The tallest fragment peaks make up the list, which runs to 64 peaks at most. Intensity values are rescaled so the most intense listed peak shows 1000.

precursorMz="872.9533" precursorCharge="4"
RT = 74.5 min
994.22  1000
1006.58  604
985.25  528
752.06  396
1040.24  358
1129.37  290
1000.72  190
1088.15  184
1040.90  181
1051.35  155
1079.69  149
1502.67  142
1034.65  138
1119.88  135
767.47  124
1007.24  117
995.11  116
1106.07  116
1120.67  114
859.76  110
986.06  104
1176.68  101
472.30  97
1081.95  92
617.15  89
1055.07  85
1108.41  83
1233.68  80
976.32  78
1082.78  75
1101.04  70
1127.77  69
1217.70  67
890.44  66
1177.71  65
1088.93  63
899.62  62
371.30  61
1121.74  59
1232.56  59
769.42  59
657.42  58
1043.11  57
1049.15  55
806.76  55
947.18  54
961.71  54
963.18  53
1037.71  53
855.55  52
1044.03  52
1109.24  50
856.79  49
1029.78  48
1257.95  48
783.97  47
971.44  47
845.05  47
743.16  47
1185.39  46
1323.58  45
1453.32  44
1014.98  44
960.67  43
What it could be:
- NIVFSGAETSILGNVPTATDLGGGPTEFGTLTPVR (confidence 0.90)
PTMs: none | Calculated mass: 3487.7835 Da | Precursor error: +0.2 ppm | Explained intensity: 40% | Bond coverage: 11 of 34 | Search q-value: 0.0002
Matched peaks:
994.22  1000 <y(20)++>
1006.58  604 <b(10)>
985.25  528 <?>
752.06  396 <?>
1040.24  358 <?>
1129.37  290 <y(23)++>
1000.72  190 <?>
1088.15  184 <?>
1040.90  181 <?>
1051.35  155 <b(21)++>
1079.69  149 <b(22)++>
1502.67  142 <b(15)>
1034.65  138 <y(21)-H2O++>
1119.88  135 <?>
767.47  124 <?>
1007.24  117 <?>
995.11  116 <?>
1106.07  116 <?>
1120.67  114 <?>
859.76  110 <y(17)++>
986.06  104 <?>
1176.68  101 <?>
472.30  97 <y(4)>
1081.95  92 <?>
617.15  89 <b(12)++>
1055.07  85 <?>
1108.41  83 <b(23)++>
1233.68  80 <?>
976.32  78 <?>
1082.78  75 <?>
1101.04  70 <?>
1127.77  69 <b(24)-H2O++>
1217.70  67 <y(11)>
890.44  66 <y(8)>
1177.71  65 <?>
1088.93  63 <?>
899.62  62 <?>
371.30  61 <y(3)>
1121.74  59 <?>
1232.56  59 <b(12)>
769.42  59 <?>
657.42  58 <?>
1043.11  57 <?>
1049.15  55 <?>
806.76  55 <?>
947.18  54 <?>
961.71  54 <?>
963.18  53 <?>
1037.71  53 <?>
855.55  52 <?>
1044.03  52 <?>
1109.24  50 <?>
856.79  49 <?>
1029.78  48 <?>
1257.95  48 <?>
783.97  47 <?>
971.44  47 <?>
845.05  47 <?>
743.16  47 <?>
1185.39  46 <?>
1323.58  45 <?>
1453.32  44 <?>
1014.98  44 <?>
960.67  43 <?>

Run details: Metaproteomics of a methanogenic limonene-degrading enrichment culture containing Methanosaeta and the Omnitrophica (OP3) epibiont Candidatus Velamenicoccus archaeovorus, to study its predatory metabolism. Two replicate cultures were split by differential centrifugation into three cell fractions (10kS cells, 100S aggregates, 100S cells), each separated by SDS-PAGE into 10 gel slices. Conditions of this sample: run type: fraction series; organism: Methanosaeta and Candidatus Velamenicoccus archaeovorus (enrichment culture); material: cells; medium: methanogenic medium with limonene as carbon source; extract: 10 000 S pellet (10kS cells); fraction: gel slice 02. Digestion protease: trypsin. Setup: LTQ Orbitrap Velos, CID. Low-resolution MS/MS; allow 0.5 m/z on fragment masses.